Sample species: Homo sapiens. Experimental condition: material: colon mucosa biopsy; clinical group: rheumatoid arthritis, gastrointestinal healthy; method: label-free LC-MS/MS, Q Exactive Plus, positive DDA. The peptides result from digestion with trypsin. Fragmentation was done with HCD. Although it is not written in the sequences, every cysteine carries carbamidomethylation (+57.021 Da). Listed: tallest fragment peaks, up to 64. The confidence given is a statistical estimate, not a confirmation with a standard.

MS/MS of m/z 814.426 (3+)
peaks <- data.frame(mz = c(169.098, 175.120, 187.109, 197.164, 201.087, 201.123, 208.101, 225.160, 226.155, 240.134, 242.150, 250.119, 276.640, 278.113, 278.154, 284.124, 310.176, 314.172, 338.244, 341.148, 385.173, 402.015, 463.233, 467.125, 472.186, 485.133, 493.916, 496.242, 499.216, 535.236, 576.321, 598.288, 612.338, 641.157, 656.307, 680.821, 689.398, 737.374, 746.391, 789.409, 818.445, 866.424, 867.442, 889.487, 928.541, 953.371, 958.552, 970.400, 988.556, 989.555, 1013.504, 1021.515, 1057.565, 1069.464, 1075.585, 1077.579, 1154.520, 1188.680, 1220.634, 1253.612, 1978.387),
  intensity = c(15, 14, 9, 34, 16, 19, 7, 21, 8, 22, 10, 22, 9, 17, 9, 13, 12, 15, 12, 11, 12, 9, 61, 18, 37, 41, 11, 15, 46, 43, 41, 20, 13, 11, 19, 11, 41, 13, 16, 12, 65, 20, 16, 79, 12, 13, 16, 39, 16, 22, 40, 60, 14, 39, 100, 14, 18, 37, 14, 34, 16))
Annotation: 278.154 is y2 | 463.233 is y4 | 576.321 is y5 | 689.398 is y6 | 818.445 is y7 | 889.487 is y8 | 988.556 is y9 | 1075.585 is y10 | 1188.680 is y11 | 656.307 is b7 | 1154.520 is b12 | 1057.565 is y10-18 | 240.134 is internal APA | 284.124 is internal PAN(+0.98) | 314.172 is internal AEL | 341.148 is internal PAN(+0.98)G | 385.173 is internal PTGE | 472.186 is internal PAN(+0.98)GM | 499.216 is internal PTGEN | 598.288 is internal PTGENV
Top candidate: LAPAN(+0.98)GMPTGENVISVAELINAMK
Reliability: probable, 85%
Could also be: -
Modified residues: deamidation on N5
Elemental formula: C105H177N27O35S2
Monoisotopic mass: 2440.2342 Da
Cleavages seen: 11 of 23
Protein's organism: Homo sapiens
Stretches of unproven order: L1-M7, P8-N12, N21-A22, M23-K24